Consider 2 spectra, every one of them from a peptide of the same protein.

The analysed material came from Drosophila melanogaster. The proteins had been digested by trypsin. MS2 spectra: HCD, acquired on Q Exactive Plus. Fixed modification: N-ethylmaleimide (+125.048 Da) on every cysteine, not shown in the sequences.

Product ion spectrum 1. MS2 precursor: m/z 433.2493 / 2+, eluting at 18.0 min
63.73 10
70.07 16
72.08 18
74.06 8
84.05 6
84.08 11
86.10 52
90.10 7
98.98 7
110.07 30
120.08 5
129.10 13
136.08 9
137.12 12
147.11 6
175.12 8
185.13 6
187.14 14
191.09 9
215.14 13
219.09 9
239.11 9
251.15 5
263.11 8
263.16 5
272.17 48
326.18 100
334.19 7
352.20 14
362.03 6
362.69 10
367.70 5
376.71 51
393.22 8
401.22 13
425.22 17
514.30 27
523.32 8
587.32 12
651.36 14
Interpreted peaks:
y1 175.12
y2 272.17
y3 401.22
y4 514.30
y5 651.36
y5++ 326.18
y6++ 376.71
b2 215.14
b3 352.20
y6-H2O++ 367.70
b3-H2O 334.19
a2 187.14
internal TH 239.11
internal HI 251.15
imm. P 70.07
imm. T 74.06
imm. E-H2O 84.05
imm. L/I 86.10
imm. H 110.07
Rank 1: ITHIEPR [0.99]

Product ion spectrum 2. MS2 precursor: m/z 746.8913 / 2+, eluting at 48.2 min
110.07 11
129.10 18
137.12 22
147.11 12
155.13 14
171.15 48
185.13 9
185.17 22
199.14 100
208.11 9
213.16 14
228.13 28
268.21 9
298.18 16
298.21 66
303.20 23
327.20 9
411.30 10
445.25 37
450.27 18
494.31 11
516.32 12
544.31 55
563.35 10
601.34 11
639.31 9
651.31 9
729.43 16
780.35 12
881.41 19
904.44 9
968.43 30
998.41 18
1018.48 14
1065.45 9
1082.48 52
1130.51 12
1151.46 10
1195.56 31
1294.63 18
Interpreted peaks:
y1 147.11
y6 651.31
y7 780.35
y8 881.41
y9 968.43
y10 1082.48
y11 1195.56
y12 1294.63
b2 199.14
b3 298.21
b4 411.30
y1-H2O 129.10
y9-CH4SO 904.44
y10-CH4SO 1018.48
y10-NH3 1065.45
y12-NH3++ 639.31
a2 171.15
internal VL-CO 185.17
internal VL 213.16
internal LN 228.13
internal VLN 327.20
Rank 1: VVVLNSTEM(ox)ATNAK [0.99]

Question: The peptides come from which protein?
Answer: LD45607p (CG31879, Q7KTG0).

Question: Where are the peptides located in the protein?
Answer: ITHIEPR (286-292), VVVLNSTEMATNAK (533-546).

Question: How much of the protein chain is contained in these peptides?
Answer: They cover 21 of 570 residues (4%).